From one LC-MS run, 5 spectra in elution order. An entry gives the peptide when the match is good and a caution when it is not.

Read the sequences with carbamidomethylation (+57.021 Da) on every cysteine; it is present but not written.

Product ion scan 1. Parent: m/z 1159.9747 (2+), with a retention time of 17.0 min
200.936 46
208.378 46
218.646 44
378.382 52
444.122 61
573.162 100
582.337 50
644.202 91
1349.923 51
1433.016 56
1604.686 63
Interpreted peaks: y(13)+ at 1604.686; b(4)+ at 444.122; b(5)+ at 573.162; b(6)+ at 644.202
First choice: CQ[-17.0265]DGEAANVEENEENEKNEK
Probability correct: 0.35

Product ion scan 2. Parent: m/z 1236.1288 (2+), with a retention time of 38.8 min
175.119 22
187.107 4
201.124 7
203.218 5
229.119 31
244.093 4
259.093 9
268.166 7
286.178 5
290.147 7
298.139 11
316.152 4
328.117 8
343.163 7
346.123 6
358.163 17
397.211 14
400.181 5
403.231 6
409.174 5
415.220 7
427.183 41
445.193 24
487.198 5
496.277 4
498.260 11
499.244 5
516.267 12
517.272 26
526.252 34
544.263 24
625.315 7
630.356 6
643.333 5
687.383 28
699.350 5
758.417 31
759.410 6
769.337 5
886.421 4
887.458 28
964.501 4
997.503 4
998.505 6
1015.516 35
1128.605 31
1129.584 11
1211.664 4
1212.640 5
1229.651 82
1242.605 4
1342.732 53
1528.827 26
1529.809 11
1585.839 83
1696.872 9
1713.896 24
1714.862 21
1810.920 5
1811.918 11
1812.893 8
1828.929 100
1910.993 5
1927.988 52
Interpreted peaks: y(1)+ at 175.119; y(2)+ at 290.147; y(3)+ at 403.231; y(4)+ at 517.272; y(5)+ at 630.356; y(6)+ at 687.383; y(7)+ at 758.417; y(8)+ at 887.458; y(9)+ at 1015.516; y(10)+ at 1128.605; y(11)+ at 1229.651; y(12)+ at 1342.732; y(13)+ at 1528.827; y(14)+ at 1585.839; y(15)+ at 1713.896; y(16)+ at 1828.929; y(17)+ at 1927.988; y(17)++ at 964.501; b(2)+ at 229.119; b(3)+ at 358.163; b(4)+ at 445.193; b(5)+ at 544.263; b(6)+ at 643.333; b(8)+ at 886.421; b(11)+ at 1242.605; y(9)-H2O+ at 997.503; y(9)-NH3+ at 998.505; y(11)-NH3+ at 1212.640; y(15)-NH3+ at 1696.872; y(16)-H2O+ at 1810.920; y(16)-NH3+ at 1811.918; b(4)-H2O+ at 427.183; b(5)-H2O+ at 526.252; b(6)-H2O+ at 625.315; a(2)+ at 201.124; a(5)+ at 516.267; int(SV) at 187.107; int(N[+0.9840]Q) at 244.093; int(EE) at 259.093; int(SVV-H2O) at 268.166; int(SVV) at 286.178; int(ESV-H2O) at 298.139; int(ESV) at 316.152; int(EES-H2O) at 328.117; int(VN[+0.9840]Q) at 343.163; int(EES) at 346.123; int(VN[+0.9840]QG) at 400.181; int(ESVV) at 415.220; int(N[+0.9840]QGW) at 487.198
First choice: VEESVVN[+0.9840]QGWITLQEAGINLDR
Probability correct: 0.90
Not ruled out: VEESVVNQ[+0.9840]GWITLQEAGINLDR (0.05)
The doubt is over which residue is modified.
Molecular formula: C107H171N29O38; Matched intensity: 89%

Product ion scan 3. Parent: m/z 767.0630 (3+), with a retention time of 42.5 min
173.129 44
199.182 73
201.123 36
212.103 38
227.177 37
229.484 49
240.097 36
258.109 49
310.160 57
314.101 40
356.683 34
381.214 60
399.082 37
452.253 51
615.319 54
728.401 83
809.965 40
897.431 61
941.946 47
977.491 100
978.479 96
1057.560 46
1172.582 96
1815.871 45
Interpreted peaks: y(3)+ at 381.214; y(4)+ at 452.253; y(5)+ at 615.319; y(6)+ at 728.401; y(9)+ at 1057.560; y(10)+ at 1172.582; b(2)+ at 258.109; y(2)-NH3+ at 201.123; b(2)-H2O+ at 240.097; b(8)-H2O+ at 897.431; int(LL-CO) at 199.182; int(LL) at 227.177
First choice: EQN[+0.9840]SLKDVLVDSELLYAYAK
Probability correct: 0.90
Molecular formula: C103H163N23O36; Matched intensity: 52%

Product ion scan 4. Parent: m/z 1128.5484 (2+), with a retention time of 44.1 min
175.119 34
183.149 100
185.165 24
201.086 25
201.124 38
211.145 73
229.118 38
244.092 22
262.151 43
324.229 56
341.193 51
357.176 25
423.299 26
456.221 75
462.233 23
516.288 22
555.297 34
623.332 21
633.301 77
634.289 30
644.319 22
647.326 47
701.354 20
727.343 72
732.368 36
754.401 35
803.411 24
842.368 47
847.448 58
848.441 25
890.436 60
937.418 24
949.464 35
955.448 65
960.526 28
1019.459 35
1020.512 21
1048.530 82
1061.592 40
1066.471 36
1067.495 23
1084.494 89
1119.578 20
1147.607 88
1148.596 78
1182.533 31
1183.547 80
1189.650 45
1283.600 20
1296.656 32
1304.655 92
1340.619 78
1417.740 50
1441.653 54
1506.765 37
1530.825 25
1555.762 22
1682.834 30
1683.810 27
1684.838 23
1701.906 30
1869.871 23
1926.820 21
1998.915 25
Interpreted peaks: y(1)+ at 175.119; y(4)+ at 516.288; y(5)+ at 647.326; y(7)+ at 847.448; y(8)+ at 960.526; y(9)+ at 1061.592; y(10)+ at 1189.650; y(11)+ at 1304.655; y(12)+ at 1417.740; y(13)+ at 1530.825; y(15)+ at 1701.906; b(10)+ at 1066.471; y(11)-NH3++ at 644.319; y(15)-NH3+ at 1684.838; int(IDQ) at 357.176
First choice: YN[+0.9840]GSMGNLIDQTITVMNLNR picked at isotope +1
Probability correct: 0.90
Molecular formula: C94H155N27O33S2; Matched intensity: 21%

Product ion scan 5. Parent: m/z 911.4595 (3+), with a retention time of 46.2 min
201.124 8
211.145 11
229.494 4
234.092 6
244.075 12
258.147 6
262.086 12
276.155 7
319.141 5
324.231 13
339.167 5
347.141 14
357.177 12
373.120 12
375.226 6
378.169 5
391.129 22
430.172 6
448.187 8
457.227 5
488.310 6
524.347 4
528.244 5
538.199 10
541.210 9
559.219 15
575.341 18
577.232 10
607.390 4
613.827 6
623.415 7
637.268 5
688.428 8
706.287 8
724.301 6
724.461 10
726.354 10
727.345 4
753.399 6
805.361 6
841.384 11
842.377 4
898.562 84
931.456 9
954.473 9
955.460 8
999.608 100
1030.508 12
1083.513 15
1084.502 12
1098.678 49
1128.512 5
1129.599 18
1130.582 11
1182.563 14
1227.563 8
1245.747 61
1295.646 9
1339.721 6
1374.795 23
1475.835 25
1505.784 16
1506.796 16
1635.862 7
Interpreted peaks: y(7)+ at 726.354; y(8)+ at 841.384; y(9)+ at 954.473; y(10)+ at 1083.513; y(11)+ at 1182.563; y(12)+ at 1295.646; y(14)+ at 1505.784; y(14)++ at 753.399; b(6)+ at 724.301; b(10)+ at 1128.512; b(11)+ at 1227.563; b(6)-H2O+ at 706.287; b(9)-H3PO4+ at 931.456; b(10)-H3PO4+ at 1030.508; b(11)-H3PO4+ at 1129.599; b(12)-H3PO4++ at 613.827; b(13)-H3PO4+ at 1339.721; b(21)-H2O++ at 1130.582; int(TGV) at 258.147; int(PIL) at 324.231; int(VELD) at 457.227; y(14)+ M+1 at 1506.796
First choice: S[+79.9663]KGEELFTGVVPILVELDGDVNGHK
Probability correct: 0.90
Molecular formula: C118H191N30O42P; Matched intensity: 25%

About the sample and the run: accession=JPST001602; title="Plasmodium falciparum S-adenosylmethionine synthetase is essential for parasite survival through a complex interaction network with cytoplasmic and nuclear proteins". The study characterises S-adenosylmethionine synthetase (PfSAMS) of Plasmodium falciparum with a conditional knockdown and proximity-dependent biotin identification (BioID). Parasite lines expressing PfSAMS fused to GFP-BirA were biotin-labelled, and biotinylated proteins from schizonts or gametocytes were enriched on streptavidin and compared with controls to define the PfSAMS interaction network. Protease for the digest: trypsin. Peptide fragmentation: HCD.